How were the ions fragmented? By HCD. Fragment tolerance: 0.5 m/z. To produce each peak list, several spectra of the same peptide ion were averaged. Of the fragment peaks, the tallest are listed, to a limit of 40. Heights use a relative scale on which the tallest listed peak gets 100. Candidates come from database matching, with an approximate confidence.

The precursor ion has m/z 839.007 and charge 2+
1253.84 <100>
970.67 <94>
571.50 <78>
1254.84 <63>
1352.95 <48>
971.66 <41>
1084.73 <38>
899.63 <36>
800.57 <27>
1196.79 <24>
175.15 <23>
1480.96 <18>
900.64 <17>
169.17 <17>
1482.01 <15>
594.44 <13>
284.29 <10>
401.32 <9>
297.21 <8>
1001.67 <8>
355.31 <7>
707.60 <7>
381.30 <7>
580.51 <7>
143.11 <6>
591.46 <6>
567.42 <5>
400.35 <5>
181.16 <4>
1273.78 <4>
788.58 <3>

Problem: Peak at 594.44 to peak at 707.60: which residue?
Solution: Gap: 113.16 | Match: leucine or isoleucine (L/I) | Residue mass: 113.08

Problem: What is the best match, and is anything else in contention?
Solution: VPQVGLIAVNDGIILR
Posterior probability: 99%

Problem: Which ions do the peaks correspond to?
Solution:
ion	m/z
a2	169.17
y1	175.15
a3	297.21
y3	401.32
y5	571.50
b6	594.44
b7	707.60
y7	800.57
y8	899.63
y8 isotope	900.64
y9	970.67
y9 isotope	971.66
y11	1196.79
y12	1253.84
y12 isotope	1254.84
y13	1352.95
y14	1480.96
y14 isotope	1482.01

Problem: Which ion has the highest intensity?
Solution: m/z 1253.84: y12, the last 12 residues (GLIAVNDGIILR), charge 1+.

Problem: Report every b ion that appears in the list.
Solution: b6 and b7.